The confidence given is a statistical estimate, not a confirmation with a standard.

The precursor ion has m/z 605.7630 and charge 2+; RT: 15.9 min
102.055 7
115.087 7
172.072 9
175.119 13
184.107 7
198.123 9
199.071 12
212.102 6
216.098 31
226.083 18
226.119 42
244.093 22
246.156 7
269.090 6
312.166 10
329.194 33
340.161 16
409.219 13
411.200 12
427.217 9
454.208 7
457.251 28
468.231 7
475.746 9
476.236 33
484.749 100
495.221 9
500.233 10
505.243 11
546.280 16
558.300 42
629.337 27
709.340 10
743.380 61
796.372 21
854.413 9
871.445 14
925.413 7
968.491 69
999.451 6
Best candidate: GNNESYHYAR 90%
PTMs: none
Molecular formula: C51H71N17O18
Matched intensity: 15%
Bond coverage: 8 of 9
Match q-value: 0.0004
Precursor neutral mass: 1209.511 Da
Residues whose order the peaks leave open: G1-N2
Fragment matches: 102.055 (imm E); 172.072 (b2); 175.119 (y1); 246.156 (y2); 269.090 (b3-17); 409.219 (y3); 454.208 (y7-18^2); 546.280 (y4); 709.340 (y5); 796.372 (y6); 925.413 (y7)
Probable co-eluting peptide: NEPQNATGAPGR/2 at m/z 606.29, with 244.093 (b2); 329.194 (y3); 457.251 (y5); 558.300 (y6); 629.337 (y7); 743.380 (y8); 968.491 (y10)

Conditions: Species in the dataset: Homo sapiens and Mus musculus. The proteins had been digested by trypsin. Spectra were recorded on Q Exactive using HCD fragmentation.